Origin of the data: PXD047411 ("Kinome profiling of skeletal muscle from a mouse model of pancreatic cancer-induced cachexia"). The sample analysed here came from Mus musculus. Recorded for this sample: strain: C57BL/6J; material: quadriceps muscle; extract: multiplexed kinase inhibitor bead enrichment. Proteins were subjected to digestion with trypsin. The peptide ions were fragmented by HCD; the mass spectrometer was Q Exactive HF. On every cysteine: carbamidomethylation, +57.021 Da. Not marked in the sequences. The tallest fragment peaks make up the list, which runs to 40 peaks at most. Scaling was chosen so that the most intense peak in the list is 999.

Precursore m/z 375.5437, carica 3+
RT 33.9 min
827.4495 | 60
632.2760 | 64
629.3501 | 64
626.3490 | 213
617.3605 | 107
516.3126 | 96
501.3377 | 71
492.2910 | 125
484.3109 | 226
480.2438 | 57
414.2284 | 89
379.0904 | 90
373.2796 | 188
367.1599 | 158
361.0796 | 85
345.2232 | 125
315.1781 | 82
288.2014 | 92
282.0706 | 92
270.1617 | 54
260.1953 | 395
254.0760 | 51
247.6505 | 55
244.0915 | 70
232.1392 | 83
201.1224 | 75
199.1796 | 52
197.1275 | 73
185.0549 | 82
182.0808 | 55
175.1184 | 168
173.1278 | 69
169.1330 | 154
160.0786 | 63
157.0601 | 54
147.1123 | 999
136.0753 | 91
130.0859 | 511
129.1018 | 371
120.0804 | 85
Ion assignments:
| m/z | ion |
|---|---|
| 175.1184 | y1 +R |
| 288.2014 | y2 +L |
| 492.2910 | y4 +GF |
| 629.3501 | y5 +H |
| 315.1781 | y5^2+ |
| 827.4495 | y7 +PT |
| 414.2284 | y7^2+ |
| 197.1275 | b2 +PV |
| 169.1330 | a2 |
| 120.0804 | imm(F) |
What it could be: {"PVTPTHGFLR": "98%"}
Mods: none | Elemental formula: C52H81N15O13 | Theoretical neutral mass: 1123.6138 Da | Share of listed intensity explained: 17% | Bonds covered: 6 of 9 | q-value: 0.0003 | Source protein: Synemin (Synm, Q70IV5) | Species: Mus musculus | Observed mass: 1123.609 Da